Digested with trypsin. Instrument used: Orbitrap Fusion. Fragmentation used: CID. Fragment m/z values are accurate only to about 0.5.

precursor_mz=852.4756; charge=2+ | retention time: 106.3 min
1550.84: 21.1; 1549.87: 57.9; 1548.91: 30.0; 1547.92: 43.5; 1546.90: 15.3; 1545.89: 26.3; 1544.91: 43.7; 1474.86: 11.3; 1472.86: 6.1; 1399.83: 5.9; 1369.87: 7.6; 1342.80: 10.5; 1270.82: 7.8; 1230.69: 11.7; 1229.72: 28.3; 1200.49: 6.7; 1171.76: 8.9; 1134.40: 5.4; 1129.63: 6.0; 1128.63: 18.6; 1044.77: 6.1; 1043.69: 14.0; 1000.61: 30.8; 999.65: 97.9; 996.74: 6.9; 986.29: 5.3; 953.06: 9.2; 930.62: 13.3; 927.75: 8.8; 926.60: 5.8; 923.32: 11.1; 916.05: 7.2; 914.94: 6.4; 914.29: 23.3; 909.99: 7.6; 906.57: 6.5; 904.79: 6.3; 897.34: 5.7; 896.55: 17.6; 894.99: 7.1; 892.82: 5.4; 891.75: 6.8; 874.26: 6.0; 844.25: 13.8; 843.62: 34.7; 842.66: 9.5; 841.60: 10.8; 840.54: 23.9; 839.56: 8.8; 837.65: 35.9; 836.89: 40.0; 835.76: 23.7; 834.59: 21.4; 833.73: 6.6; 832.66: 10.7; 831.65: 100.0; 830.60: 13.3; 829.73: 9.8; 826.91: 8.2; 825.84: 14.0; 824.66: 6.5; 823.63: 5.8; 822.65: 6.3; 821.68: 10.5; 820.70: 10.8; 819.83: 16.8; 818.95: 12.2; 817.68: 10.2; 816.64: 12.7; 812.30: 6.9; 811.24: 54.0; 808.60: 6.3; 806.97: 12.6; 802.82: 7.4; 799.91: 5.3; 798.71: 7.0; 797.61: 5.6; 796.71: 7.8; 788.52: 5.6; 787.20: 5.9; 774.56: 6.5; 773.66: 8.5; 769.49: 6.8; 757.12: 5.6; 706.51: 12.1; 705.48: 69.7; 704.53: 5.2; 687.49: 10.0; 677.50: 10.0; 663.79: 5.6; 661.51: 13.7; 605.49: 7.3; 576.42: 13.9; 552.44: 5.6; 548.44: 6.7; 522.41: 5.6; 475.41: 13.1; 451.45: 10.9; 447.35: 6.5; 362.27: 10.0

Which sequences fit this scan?
[TMTpro]-GLTEPQIQVVC[Carbamidomethyl]R - 99%

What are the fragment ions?
y5 (661.51), y8 (999.65), y9 (1128.63), y10 (1229.72), y11 (1342.80), b1 (362.27), b2 (475.41), b3 (576.42), b4 (705.48), b6 (930.62), b7 (1043.69), b8 (1171.76), b9 (1270.82), b10 (1369.87), b4-H2O (687.49), a2 (447.35), a3 (548.44), a4 (677.50), precursor-H2O++ (843.62), b4 M+1 (706.51), y8 M+1 (1000.61), b7 M+1 (1044.77), y9 M+1 (1129.63), y10 M+1 (1230.69)

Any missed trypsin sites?
It has none.

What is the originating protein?
Serine/threonine-protein kinase 10 (STK10, O94804), residues 128 to 139.

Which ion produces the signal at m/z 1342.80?
That's y11 at m/z 1342.80, in other words the last 11 residues (LTEPQIQVVCR), charge 1+.

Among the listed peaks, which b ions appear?
b1, b2, b3, b4, b6, b7, b8, b9 and b10.